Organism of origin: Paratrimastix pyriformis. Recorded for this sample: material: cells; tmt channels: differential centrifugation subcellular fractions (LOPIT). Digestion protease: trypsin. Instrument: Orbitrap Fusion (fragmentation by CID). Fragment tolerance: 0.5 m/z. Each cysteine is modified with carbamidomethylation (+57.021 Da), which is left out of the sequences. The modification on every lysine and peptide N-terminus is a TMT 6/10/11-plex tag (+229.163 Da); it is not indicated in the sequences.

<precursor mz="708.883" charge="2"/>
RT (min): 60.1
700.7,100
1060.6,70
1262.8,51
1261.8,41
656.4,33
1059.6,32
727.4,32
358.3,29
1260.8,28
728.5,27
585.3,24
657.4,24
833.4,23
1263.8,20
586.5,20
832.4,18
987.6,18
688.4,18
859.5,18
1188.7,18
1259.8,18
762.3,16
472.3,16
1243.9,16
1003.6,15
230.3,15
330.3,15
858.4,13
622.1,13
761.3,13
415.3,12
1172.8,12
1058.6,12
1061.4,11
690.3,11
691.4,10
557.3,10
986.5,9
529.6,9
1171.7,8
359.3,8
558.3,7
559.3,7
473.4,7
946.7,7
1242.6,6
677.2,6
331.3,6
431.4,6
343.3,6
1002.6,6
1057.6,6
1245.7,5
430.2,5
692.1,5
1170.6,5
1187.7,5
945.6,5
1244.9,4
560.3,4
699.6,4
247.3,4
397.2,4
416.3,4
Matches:
#1 QGGLAAMQANAR (almost certain)
Molecular formula: C55[13C]4H102N19[15N]O18S; Calculated monoisotopic mass: 1415.7506 Da; Bond coverage: 11 of 11; Order taken from the database: none
Fragment assignments:
m/z 330.3: a1
m/z 358.3: b1
m/z 359.3: b1 isotope
m/z 397.2: b2-H2O
m/z 415.3: b2
m/z 416.3: b2 isotope
m/z 431.4: y4
m/z 472.3: b3
m/z 557.3: a4
m/z 585.3: b4
m/z 656.4: b5
m/z 690.3: y6
m/z 700.7: parent-NH3(2+)
m/z 727.4: b6
m/z 761.3: y7
m/z 832.4: y8
m/z 858.4: b7
m/z 945.6: y9
m/z 986.5: b8
m/z 1002.6: y10
m/z 1057.6: b9
m/z 1059.6: y11
m/z 1171.7: b10
m/z 1242.6: b11